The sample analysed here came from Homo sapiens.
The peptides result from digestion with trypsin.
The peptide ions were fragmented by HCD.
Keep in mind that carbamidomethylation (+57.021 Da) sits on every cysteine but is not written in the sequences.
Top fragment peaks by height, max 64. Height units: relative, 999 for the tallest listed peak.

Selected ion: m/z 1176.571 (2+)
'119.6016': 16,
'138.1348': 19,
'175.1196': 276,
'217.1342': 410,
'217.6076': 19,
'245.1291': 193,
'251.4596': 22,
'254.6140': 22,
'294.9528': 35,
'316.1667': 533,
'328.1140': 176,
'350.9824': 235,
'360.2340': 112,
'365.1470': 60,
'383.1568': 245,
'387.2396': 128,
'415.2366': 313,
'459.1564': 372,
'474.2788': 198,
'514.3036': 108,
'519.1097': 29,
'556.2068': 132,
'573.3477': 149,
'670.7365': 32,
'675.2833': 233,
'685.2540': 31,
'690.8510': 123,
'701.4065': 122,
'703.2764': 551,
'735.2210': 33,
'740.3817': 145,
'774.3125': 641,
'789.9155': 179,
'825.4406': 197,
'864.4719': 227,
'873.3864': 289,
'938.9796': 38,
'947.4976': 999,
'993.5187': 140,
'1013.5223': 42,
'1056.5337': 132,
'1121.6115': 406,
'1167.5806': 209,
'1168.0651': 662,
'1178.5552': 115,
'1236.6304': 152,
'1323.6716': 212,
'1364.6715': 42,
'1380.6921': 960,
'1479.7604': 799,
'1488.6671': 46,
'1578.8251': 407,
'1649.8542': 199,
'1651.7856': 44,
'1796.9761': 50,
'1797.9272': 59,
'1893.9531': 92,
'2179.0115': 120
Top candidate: [Gln->pyro-Glu]-QESMPFAVVGSDKEYQVNGKR
Probability: 99%
Modified residues: cyclisation to pyroglutamate on the N-terminus
Calculated monoisotopic mass: 2351.1216 Da
Share of listed intensity explained: 88%
Protein match: Neuronal-specific septin-3 (SEPTIN3, Q9UH03)
Residues whose order the peaks leave open: Q1-E2, G19-K20
Annotated peaks: y1 at 175.12 | y3 at 360.23 | y4 at 474.28 | y5 at 573.35 | y6 at 701.41 | y7 at 864.47 | y8 at 993.52 | y9 at 1121.61 | y10 at 1236.63 | y11 at 1323.67 | y12 at 1380.69 | y12^2+ at 690.85 | y13 at 1479.76 | y13^2+ at 740.38 | y14 at 1578.83 | y14^2+ at 789.92 | y15 at 1649.85 | y15^2+ at 825.44 | y17^2+ at 947.50 | y19^2+ at 1056.53 | b3 at 328.11 | b4 at 459.16 | b5 at 556.21 | b6 at 703.28 | b7 at 774.31 | b8 at 873.39 | b14 at 1488.67 | y17-NH3^2+ at 938.98 | a6 at 675.28 | precursor-H2O^2+ at 1167.58 | precursor-NH3^2+ at 1168.07 | int. PF-CO at 217.13 | int. PF at 245.13 | int. PFA at 316.17 | int. PFAV at 415.24 | int. PFAVV at 514.30